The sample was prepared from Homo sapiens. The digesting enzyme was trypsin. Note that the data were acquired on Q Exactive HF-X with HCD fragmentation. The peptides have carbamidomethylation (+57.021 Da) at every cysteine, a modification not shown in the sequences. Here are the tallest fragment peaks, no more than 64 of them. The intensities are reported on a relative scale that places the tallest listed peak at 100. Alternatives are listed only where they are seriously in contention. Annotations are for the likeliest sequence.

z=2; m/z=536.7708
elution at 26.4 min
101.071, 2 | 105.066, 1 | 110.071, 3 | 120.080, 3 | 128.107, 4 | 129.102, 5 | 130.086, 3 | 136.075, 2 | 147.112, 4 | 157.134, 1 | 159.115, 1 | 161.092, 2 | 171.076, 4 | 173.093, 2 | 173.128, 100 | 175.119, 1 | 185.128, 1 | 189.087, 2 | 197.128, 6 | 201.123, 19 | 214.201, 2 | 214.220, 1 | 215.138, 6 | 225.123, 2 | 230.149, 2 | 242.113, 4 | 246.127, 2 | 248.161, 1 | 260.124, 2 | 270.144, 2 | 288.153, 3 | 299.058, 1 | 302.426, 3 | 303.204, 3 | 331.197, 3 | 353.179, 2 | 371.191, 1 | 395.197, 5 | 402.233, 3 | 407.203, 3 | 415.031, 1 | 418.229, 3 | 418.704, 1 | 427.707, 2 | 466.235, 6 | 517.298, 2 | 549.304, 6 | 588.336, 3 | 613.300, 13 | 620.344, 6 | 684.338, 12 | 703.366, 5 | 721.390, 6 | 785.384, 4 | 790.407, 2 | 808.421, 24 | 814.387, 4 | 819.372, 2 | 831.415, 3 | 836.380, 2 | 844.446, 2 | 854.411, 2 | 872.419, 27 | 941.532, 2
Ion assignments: y(1)+ 147.11, y(2)+ 248.16, y(3)+ 395.20, y(4)+ 466.24, y(5)+ 613.30, y(6)+ 684.34, y(7)+ 785.38, y(8)+ 872.42, b(2)+ 201.12, b(3)+ 288.15, y(1)-H2O+ 129.10, y(1)-NH3+ 130.09, y(2)-H2O+ 230.15, y(3)-CH4SO+ 331.20, y(4)-CH4SO+ 402.23, y(5)-CH4SO+ 549.30, y(7)-CH4SO+ 721.39, y(8)-CH4SO+ 808.42, y(8)-H2O+ 854.41, y(8)-H2O++ 427.71, b(3)-H2O+ 270.14, b(4)-H2O+ 371.19, a(2)+ 173.13, int. ST-CO 161.09, int. ST-H2O 171.08, int. TA 173.09, int. ST 189.09, int. STA-H2O 242.11, int. STA 260.12, immonium F 120.08
Putative peptide: SISTAFAM(ox)TK
Assignment confidence: almost certain, 99%
Modified residues: oxidation on M8; Chemical formula: C46H77N11O16S; Monoisotopic mass: 1071.5270 Da; Measured neutral mass: 1071.527 Da; Termini: one end was not made by the enzyme; Residues the ladder does not order: S1-I2